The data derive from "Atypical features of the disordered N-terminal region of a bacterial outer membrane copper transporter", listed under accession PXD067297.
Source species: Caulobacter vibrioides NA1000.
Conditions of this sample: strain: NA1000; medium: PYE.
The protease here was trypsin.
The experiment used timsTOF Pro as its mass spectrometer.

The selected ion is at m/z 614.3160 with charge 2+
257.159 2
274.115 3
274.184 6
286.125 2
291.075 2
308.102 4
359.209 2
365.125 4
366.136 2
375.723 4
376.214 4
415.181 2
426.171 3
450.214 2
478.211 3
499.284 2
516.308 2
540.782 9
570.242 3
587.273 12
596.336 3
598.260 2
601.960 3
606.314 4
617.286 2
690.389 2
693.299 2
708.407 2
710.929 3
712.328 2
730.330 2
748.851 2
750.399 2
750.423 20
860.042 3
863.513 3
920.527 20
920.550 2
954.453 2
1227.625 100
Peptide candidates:
1) FC[Carbamidomethyl]GLHPLEVR (prob. 99%)
Mass error: -4.5 ppm | Bonds covered: 6 of 9 | From protein: Conserved hypothetical cytosolic protein (CCNA_03401, A0A0H3CET9) | Residues the ladder does not order: H5-P6, L7-E8, V9-R10
Fragment ions:
1227.625 precursor+
920.527 y8+
750.423 y6+
540.782 y9++
274.184 y2+
365.125 b3+
308.102 b2+
375.723 y6++
596.336 y5-NH3+
478.211 b4+
863.513 y7+
257.159 y2-NH3+
954.453 b8+
516.308 y4+
712.328 b6+
499.284 y4-NH3+
450.214 a4+